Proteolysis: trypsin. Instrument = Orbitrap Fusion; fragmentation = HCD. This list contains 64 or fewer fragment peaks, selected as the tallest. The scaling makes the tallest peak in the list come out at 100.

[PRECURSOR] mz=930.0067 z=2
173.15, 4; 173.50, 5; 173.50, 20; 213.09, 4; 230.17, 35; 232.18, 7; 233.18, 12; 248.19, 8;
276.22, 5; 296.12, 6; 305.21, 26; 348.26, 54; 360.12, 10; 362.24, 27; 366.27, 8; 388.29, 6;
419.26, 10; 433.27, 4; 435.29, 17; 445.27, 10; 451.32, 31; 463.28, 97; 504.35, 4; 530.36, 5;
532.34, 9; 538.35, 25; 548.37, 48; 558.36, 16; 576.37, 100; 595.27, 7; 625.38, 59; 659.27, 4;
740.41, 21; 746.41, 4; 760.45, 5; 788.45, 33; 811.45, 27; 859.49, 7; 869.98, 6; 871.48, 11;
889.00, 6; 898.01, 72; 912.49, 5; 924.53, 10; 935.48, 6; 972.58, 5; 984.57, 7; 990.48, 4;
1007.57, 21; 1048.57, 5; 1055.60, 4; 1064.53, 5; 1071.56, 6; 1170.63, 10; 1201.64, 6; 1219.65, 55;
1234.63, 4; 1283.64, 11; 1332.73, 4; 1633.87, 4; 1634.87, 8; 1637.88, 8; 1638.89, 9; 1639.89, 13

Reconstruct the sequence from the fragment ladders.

The 2+ precursor ion, m/z 930.0067, has neutral mass 1857.999 Da.

y ions, from the C-terminus, starting at water plus a proton (19.018):
y1 451.32: +432.30 = K(+304.21)
y2 538.35: +87.03 = S
y3 625.38: +87.03 = S
y4 740.41: +115.03 = D
y5 811.45: +71.04 = A
y6 924.53: +113.08 = L/I
y7 1071.56: +147.03 = M(+15.99)
y9 1283.64: +212.08 = possibly D + P (order not shown)
Subtract the last y ion from the whole peptide (MH+): 575.37 = a gap, not read here

Reading the b ions from the N-terminus, with a proton (1.007) as the start:
b1 362.24: +361.23 = G with the terminal +304.21
b2 463.28: +101.04 = T
b3 576.37: +113.09 = L/I
b5 788.45: +212.08 = possibly D + P (order not shown)
b6 935.48: +147.03 = M(+15.99)
b7 1048.57: +113.09 = L/I
b(n) 1234.63: +186.06 = possibly W, or A + D, or E + G (order not shown)
Last b -> MH+ - H2O (whole peptide): 606.37 = a gap, not read here

The steps fix [TMTpro]-GTL[212.08]M[Oxidation]LADSSK[TMTpro], where a mass stands for residues that they leave open. Each L may be isoleucine.

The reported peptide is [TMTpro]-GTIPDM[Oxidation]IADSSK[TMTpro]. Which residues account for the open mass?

The gap of 212.08 is PD, calculated 212.080.
The peptide's calculated mass is 1858.000 Da.

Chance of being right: 99%
Ions assigned: 213.09 = internal-PD, 305.21 = tag ion, 360.12 = internal-PDM[Oxidation], 362.24 = b1, 435.29 = a2, 445.27 = b2-H2O, 451.32 = y1, 463.28 = b2, 538.35 = y2, 548.37 = a3, 558.36 = b3-H2O, 576.37 = b3, 625.38 = y3, 659.27 = internal-PDM[Oxidation]IAD, 740.41 = y4, 760.45 = a5, 788.45 = b5, 811.45 = y5, 871.48 = b6-CH4SO, 898.01 = prec-CH4SO++, 924.53 = y6, 935.48 = b6, 984.57 = b7-CH4SO, 1007.57 = y7-CH4SO, 1048.57 = b7, 1055.60 = b8-CH4SO, 1071.56 = y7, 1170.63 = b9-CH4SO, 1219.65 = y9-CH4SO, 1234.63 = b9, 1283.64 = y9, 1332.73 = y10-CH4SO